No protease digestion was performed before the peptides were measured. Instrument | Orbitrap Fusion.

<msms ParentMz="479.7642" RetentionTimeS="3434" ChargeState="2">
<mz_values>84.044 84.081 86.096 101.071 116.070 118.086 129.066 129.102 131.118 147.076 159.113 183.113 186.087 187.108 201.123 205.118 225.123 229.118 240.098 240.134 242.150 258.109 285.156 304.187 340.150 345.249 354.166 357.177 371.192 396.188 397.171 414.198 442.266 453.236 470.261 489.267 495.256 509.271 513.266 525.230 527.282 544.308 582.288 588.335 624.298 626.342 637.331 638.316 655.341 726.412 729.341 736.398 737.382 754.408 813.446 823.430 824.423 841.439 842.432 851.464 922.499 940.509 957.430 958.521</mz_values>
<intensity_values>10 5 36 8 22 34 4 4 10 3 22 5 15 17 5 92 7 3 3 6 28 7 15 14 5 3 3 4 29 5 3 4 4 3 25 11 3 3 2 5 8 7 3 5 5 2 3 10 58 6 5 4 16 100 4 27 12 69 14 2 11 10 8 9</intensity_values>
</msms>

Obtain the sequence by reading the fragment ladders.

Since the precursor at m/z 479.7642 has charge 2+, its neutral mass is 957.514 Da.

In the y series, reading runs from the C-terminus and begins at water plus a proton (19.018):
y1 118.086: +99.068 = V
y2 205.118: +87.032 = S
y3 304.187: +99.069 = V
y5 489.267: +185.080 = a gap that may be A + N, or G + Q (this step gives no order)
y6 588.335: +99.068 = V
From the final y ion to the full peptide (MH+): 370.19 = an unassigned stretch

b series, reading in from the N-terminus, initial value a proton (1.007):
b2 242.150: +241.143 = a gap that may be L/I + Q (this step gives no order)
b3 371.192: +129.042 = E
b4 470.261: +99.069 = V
b5 527.282: +57.021 = G
b6 655.341: +128.059 = Q
b7 754.408: +99.067 = V
b8 841.439: +87.031 = S
Subtract the last b ion from the whole peptide (MH+, less water): 99.07 = V

Reading, N- to C-terminus: <gap 241.143>EVGQVSV (unresolved stretches are given as masses).

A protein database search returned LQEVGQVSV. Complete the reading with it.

LQ accounts for the 241.143 gap (calc. 241.143).
The whole peptide comes to 957.513 Da, against 957.514 measured.

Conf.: near certain, 98%
Identified fragments:
754.408 b7
205.118 y2
841.439 b8
655.341 b6
86.096 immonium L/I
118.086 y1
371.192 b3
242.150 b2
823.430 b8-H2O
470.261 b4
187.108 y2-H2O
737.382 b7-NH3
186.087 int GQ
285.156 int VGQ
304.187 y3
489.267 y5
84.044 immonium E-H2O
638.316 b6-NH3
958.521 precursor
527.282 b5
101.071 immonium Q
258.109 int QE
225.123 b2-NH3
726.412 a7
588.335 y6
201.123 int EV-CO
357.177 int QEV
414.198 int QEVG
736.398 b7-H2O
442.266 a4
813.446 a8
453.236 b4-NH3
354.166 b3-NH3
637.331 b6-H2O
509.271 b5-H2O
229.118 int EV
240.098 int QE-H2O